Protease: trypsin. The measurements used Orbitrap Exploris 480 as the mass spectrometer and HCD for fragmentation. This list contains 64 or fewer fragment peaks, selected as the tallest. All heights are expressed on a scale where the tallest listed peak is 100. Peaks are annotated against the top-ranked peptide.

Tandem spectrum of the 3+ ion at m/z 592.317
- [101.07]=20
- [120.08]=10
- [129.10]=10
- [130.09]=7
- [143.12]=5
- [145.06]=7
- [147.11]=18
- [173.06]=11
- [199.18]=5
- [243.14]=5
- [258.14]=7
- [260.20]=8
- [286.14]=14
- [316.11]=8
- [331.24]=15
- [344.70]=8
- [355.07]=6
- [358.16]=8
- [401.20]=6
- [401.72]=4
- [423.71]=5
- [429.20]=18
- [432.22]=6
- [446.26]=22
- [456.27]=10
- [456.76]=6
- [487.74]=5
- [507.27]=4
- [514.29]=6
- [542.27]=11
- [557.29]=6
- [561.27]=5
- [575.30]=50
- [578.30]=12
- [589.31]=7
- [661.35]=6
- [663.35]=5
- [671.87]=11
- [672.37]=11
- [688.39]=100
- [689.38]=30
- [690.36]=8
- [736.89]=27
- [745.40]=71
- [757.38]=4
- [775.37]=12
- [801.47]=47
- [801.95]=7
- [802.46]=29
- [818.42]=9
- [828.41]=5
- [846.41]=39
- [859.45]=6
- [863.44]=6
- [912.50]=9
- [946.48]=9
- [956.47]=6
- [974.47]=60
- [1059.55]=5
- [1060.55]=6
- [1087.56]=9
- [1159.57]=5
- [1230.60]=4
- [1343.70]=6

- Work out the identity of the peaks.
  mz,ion
147.11,y1+ +K
260.20,y2+ +L
331.24,y3+ +A
446.26,y4+ +D
575.30,y5+ +E
688.39,y6+ +L
344.70,y6++
801.47,y7+ +I
671.87,y12++
745.40,y13++ +F
801.95,y14++ +L
173.06,b2+ +DG
286.14,b3+ +L
589.31,b5+ +FR
775.37,b7+ +EG
846.41,b8+ +A
423.71,b8++
974.47,b9+ +Q
487.74,b9++
1087.56,b10+ +I
129.10,y1-H2O+
130.09,y1-NH3+
557.29,y5-H2O+
912.50,y8-NH3+
456.27,y8-H2O++
456.76,y8-NH3++
663.35,y12-NH3++
736.89,y13-NH3++
828.41,b8-H2O+
956.47,b9-H2O+
145.06,a2+
258.14,a3+
818.42,a8+
946.48,a9+
243.14,LE internal
316.11,EDA internal
358.16,LED internal
429.20,LEDA internal
101.07,immonium Q
120.08,immonium F
672.37,y12++ M+1

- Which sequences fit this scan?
  DGLFREGAQILEDALK
Confidence in the match: 0.99

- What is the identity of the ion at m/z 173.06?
  It is b2+ at m/z 173.06: the first 2 residues (DG), charge 1+.

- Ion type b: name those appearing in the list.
  b2, b3, b5, b7, b8, b9 and b10.

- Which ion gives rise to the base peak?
  What appears at m/z 688.39 is y6+, namely the last 6 residues (LEDALK), charge 1+.